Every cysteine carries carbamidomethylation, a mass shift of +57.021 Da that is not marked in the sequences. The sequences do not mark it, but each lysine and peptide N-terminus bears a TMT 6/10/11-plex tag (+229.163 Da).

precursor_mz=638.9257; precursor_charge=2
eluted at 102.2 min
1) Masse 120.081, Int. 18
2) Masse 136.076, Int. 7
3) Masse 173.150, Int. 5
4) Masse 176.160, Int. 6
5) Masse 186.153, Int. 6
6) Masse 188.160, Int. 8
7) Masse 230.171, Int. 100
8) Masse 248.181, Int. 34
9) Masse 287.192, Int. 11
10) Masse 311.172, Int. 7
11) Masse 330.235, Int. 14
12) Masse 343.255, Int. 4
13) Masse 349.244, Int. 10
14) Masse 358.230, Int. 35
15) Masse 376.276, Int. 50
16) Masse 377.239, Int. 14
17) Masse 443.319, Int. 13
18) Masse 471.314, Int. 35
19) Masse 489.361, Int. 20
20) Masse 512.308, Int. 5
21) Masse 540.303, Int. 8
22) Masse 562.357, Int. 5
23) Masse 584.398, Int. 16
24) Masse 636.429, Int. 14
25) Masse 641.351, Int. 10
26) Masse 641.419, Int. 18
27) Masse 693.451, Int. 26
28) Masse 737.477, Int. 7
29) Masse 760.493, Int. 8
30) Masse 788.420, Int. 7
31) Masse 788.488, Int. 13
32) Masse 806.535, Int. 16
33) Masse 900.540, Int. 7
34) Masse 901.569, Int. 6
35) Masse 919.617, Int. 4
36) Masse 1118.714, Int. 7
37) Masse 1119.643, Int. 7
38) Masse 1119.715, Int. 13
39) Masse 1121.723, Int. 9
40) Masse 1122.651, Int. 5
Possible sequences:
1. GAIIGFLK (confidence 0.99)
PTMs: only the fixed ones
Elemental formula: C56[13C]8H107N11[15N]2O13
Precursor mass error: +3.8 ppm
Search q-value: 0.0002
Source protein: Alpha-tubulin N-acetyltransferase 1 (Atat1, Q8K341)
Organism: Mus musculus
Observed mass: 1275.837 Da
Explained peaks: 376.276 [y1] | 489.361 [y2] | 636.429 [y3] | 693.451 [y4] | 806.535 [y5] | 919.617 [y6] | 287.192 [b1] | 358.230 [b2] | 471.314 [b3] | 584.398 [b4] | 641.419 [b5] | 788.488 [b6] | 901.569 [b7] | 330.235 [a2] | 443.319 [a3] | 760.493 [a6] | 120.081 [imm F] | 230.171 [intact tag]

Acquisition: Organism(s): Mus musculus. Experimental condition: material: spinal cord, Triton X-100 insoluble fraction; extract: 0.5% Triton X-100 insoluble fraction. Digestion enzyme: trypsin. Note that the instrument was Orbitrap Fusion Lumos.